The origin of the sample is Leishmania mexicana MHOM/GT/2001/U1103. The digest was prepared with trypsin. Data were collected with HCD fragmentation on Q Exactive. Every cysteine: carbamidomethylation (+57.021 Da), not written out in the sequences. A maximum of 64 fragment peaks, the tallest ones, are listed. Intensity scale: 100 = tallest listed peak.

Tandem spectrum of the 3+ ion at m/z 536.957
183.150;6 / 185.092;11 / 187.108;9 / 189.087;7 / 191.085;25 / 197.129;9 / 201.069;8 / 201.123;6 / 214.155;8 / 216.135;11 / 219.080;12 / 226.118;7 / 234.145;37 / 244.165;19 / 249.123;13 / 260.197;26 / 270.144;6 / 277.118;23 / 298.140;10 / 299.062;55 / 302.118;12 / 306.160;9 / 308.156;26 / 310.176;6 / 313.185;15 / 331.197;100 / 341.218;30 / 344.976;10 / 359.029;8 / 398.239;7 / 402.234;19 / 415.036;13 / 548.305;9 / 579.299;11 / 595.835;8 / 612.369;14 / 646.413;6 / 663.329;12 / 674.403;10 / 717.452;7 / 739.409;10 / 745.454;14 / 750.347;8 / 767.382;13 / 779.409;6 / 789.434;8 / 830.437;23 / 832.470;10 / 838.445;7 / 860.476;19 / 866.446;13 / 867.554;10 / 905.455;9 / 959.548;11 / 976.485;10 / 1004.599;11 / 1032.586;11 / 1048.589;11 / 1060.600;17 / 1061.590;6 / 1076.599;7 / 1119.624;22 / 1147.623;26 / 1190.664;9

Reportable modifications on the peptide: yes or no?
No reportable modification.

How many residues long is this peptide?
Residues: 15.

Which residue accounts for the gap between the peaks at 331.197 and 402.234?
The spacing of 71.037 matches alanine (A), whose residue mass is 71.037.

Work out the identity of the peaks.
y2 +SK 234.15, y3 +P 331.20, y4 +A 402.23, y6 +PL 612.37, y9 +HRV 1004.60, y11 +DA 1190.66, y11 2+ 595.84, y14 2+ +STV 739.41, b2 +MS 219.08, y2-H2O 216.14, y3-H2O 313.19, b2-H2O 201.07, b3-H2O 302.12, a2 191.09

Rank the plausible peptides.
#1 MSTVDAHRVPLAPSK (confidence 99%)

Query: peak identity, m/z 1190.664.
The peak at m/z 1190.664 belongs to y11, i.e. the last 11 residues (DAHRVPLAPSK), charge 1+.